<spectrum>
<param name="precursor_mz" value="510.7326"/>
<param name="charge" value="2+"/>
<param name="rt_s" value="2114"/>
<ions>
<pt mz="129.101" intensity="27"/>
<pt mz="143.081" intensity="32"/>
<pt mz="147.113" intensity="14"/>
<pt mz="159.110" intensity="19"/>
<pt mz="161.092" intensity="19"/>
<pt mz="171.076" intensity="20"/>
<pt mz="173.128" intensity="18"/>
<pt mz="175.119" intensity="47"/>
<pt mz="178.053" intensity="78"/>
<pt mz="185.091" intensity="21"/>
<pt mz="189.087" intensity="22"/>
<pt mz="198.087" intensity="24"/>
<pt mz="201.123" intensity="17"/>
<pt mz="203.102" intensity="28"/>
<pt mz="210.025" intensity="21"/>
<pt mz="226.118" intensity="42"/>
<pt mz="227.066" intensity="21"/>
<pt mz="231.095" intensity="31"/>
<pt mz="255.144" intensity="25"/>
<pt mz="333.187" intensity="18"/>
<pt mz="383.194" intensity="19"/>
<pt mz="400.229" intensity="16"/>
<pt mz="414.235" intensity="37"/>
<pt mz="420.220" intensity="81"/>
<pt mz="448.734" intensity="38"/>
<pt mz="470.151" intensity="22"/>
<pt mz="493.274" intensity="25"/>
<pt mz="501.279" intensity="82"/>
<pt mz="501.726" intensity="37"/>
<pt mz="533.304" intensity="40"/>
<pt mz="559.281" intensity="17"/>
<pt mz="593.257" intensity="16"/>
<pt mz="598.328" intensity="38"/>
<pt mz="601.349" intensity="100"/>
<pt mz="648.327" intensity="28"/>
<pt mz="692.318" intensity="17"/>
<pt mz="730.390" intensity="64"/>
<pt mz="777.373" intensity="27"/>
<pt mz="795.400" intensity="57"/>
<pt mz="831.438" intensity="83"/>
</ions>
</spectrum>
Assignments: {"175.119": "y1 +R", "333.187": "y3 +AS", "420.220": "y4 +S", "533.304": "y5 +I", "648.327": "y6 +D", "777.373": "y7 +E", "227.066": "b2-17", "470.151": "b4-18", "501.726": "precursor-18^2"}
Hits:
1. QDEDISASR | near certain
PTMs: none; Molecular formula: C39H65N13O19; Theoretical neutral mass: 1019.4520 Da; Precursor error: -1.3 ppm; Intensity explained: 23%; Cleavages seen: 6 of 8; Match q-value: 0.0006; Source protein: N-acetylglucosamine-1-phosphotransferase subunits alpha/beta (GNPTAB, Q3T906); Residues: 314-322; Organism: Homo sapiens; Residues whose order the peaks leave open: Q1-D2, A7-S8

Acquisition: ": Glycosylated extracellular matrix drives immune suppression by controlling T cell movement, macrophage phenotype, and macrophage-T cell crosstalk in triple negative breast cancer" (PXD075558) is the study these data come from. The sample comes from Homo sapiens. The peptides result from digestion with trypsin. MS instrument: Q Exactive.